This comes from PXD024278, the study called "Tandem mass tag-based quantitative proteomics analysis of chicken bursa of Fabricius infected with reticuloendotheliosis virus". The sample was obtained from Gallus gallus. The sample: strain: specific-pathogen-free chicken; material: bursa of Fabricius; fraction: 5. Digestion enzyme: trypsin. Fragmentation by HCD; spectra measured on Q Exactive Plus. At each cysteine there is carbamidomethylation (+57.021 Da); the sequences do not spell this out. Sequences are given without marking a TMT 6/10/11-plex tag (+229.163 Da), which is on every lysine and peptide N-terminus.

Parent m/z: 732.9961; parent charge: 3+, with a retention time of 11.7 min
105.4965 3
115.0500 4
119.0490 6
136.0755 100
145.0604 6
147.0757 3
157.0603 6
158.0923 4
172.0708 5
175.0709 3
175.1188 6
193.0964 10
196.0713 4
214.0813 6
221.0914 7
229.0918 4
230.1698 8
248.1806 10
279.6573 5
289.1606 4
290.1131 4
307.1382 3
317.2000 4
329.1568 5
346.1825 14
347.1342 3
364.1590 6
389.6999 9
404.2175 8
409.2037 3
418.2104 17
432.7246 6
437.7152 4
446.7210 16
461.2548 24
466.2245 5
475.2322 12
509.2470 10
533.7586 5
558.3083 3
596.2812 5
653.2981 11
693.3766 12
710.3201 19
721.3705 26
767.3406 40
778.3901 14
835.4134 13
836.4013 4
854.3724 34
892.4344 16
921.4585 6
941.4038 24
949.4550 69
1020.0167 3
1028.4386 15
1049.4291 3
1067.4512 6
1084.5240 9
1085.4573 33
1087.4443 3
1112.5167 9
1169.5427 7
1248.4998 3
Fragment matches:
- 175.1188: y1 +R
- 289.1606: y3 +GG
- 346.1825: y4 +G
- 509.2470: y5 +Y
- 596.2812: y6 +S
- 653.2981: y7 +G
- 710.3201: y8 +G
- 767.3406: y9 +G
- 854.3724: y10 +S
- 941.4038: y11 +S
- 1028.4386: y12 +S
- 1085.4573: y13 +G
- 317.2000: b1 +S
- 461.2548: b3 +SG
- 558.3083: b4 +P
- 721.3705: b5 +Y
- 778.3901: b6 +G
- 835.4134: b7 +G
- 892.4344: b8 +G
- 949.4550: b9 +G
- 1112.5167: b10 +Y
- 1169.5427: b11 +G
- 158.0923: y1-NH3
- 329.1568: y4-NH3
- 1067.4512: y13-H2O
- 693.3766: a5
- 921.4585: a9
- 1084.5240: a10
- 115.0500: int(GG)
- 145.0604: int(SG)
- 147.0757: int(SS-CO)
- 157.0603: int(SS-H2O)
- 172.0708: int(GGG)
- 175.0709: int(SS)
- 193.0964: int(YG-CO)
- 221.0914: int(YG)
- 229.0918: int(GGGG)
- 136.0755: imm(Y)
- 230.1698: tag ion
ID: SSGPYGGGGYGSSSGGGSYGGGR
P(correct): 99%
Lower-ranked matches: none found
Modifications: only the fixed ones
Elemental formula: C88[13C]4H134N27[15N]O35
Precursor mass error: -0.3 ppm
Matched intensity: 80%
Backbone bonds with an ion: 20 of 22
Source protein: RRM domain-containing protein (RCJMB04_6o1, Q5ZLB3)
Location: 344-366
Order not shown by the fragments: S2-G3